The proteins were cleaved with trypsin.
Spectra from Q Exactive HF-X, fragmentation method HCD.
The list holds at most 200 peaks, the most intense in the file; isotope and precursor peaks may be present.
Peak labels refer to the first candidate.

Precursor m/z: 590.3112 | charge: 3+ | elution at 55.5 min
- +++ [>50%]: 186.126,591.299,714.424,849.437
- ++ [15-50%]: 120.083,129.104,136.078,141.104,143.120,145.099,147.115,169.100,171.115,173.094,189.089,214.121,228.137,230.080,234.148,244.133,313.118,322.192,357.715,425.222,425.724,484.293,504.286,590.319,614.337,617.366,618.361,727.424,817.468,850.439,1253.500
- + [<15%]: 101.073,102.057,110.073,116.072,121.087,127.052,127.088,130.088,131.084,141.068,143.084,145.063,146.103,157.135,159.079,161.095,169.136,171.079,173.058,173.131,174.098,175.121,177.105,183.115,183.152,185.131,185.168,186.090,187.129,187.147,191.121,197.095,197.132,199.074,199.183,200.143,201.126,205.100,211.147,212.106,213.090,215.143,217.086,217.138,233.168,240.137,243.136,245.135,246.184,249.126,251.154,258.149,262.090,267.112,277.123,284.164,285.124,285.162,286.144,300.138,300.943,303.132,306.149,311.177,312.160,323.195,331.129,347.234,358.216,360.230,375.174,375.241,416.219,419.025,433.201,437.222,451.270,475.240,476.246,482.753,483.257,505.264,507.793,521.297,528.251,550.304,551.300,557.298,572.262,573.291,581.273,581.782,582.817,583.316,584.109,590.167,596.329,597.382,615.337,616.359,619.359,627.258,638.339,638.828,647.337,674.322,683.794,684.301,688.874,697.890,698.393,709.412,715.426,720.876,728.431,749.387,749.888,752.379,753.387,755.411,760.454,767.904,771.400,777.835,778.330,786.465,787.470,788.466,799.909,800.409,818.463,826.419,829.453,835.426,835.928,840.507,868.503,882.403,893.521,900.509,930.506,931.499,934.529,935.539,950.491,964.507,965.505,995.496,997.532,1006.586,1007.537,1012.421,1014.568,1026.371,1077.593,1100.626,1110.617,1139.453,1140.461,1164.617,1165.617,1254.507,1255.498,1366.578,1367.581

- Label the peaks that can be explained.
  y1 +K (147.115) | y2 +S (234.148) | y3 +L (347.234) | y4 +H (484.293) | y5 +L (597.382) | y7 +GY (817.468) | y8 +M(ox) (964.507) | y8(2+) (482.753) | y9 +L (1077.593) | y10 +S (1164.617) | y10(2+) (582.817) | y11(2+) +E (647.337) | y12(2+) +F (720.876) | y13(2+) +G (749.387) | y14(2+) +T (799.909) | y15(2+) +A (835.426) | b2 +VA (171.115) | y1-H2O (129.104) | y1-NH3 (130.088) | y8-CH4SO (900.509) | y10-CH4SO (1100.626) | y11-CH4SO(2+) (615.337) | y11-H2O(2+) (638.339) | y11-NH3(2+) (638.828) | y12-CH4SO(2+) (688.874) | y14-CH4SO(2+) (767.904) | y15-H2O(2+) (826.419) | b4-H2O (311.177) | b7-H2O (674.322) | a2 (143.120) | immonium E (102.057) | immonium H (110.073) | immonium F (120.083) | immonium Y (136.078) | immonium F isotope (121.087) | y8(2+) isotope (483.257) | y10(2+) isotope (583.316) | y13(2+) isotope (749.888) | y14(2+) isotope (800.409) | y15(2+) isotope (835.928) | y8 isotope (965.505) | y10 isotope (1165.617)

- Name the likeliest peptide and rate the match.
  VATGFESLM(ox)GYLHLSK (high, 99%)

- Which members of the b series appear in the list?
  b2.

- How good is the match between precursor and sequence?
  The deviation from the calculated m/z of 590.3028 is +14.2 ppm.

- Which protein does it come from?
  Mini-ribonuclease 3 (mrnC, A0AAW9JSM2, Carnobacterium maltaromaticum), residues 99 to 114.